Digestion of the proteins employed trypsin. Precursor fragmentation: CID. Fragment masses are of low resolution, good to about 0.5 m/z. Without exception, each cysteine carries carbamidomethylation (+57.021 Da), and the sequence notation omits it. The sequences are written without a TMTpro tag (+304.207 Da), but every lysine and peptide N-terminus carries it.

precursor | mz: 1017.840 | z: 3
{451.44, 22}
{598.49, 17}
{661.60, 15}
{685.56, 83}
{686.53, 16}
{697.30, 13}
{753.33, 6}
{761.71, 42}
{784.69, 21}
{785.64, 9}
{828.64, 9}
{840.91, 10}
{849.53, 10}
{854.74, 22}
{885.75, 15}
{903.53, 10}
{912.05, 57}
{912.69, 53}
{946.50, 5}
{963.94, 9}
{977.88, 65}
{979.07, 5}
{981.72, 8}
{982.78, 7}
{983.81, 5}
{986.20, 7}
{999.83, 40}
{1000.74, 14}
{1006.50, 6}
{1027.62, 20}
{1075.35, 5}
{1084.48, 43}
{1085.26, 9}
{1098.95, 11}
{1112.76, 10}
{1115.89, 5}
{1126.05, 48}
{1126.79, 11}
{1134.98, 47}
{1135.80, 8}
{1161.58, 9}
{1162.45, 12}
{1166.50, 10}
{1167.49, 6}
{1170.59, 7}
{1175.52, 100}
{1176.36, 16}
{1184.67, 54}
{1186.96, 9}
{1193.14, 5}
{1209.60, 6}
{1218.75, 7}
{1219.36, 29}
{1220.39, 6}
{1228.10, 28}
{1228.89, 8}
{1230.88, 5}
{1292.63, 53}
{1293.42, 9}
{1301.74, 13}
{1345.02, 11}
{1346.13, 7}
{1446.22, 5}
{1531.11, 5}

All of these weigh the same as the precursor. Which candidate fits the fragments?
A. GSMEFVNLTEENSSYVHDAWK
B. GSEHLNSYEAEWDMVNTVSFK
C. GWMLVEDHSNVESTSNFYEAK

Answer: B (GSEHLNSYEAEWDMVNTVSFK).

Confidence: 99%
Fragment ions:
y1	451.44
y2	598.49
y3	685.56
y4	784.69
y5	885.75
y6	999.83
y7	1098.95
y9	1345.02
y10	1531.11
y16^2	1112.76
b5	828.64
b9^2	661.60
b10^2	697.30
b11^2	761.71
b12^2	854.74
b13^2	912.05
b14^2	977.88
b16^2	1084.48
b17^2	1134.98
y6-H2O	981.72
b16-H2O^2	1075.35
b19-H2O^2	1218.75
y3 iso1	686.53
y4 iso1	785.64
y6 iso1	1000.74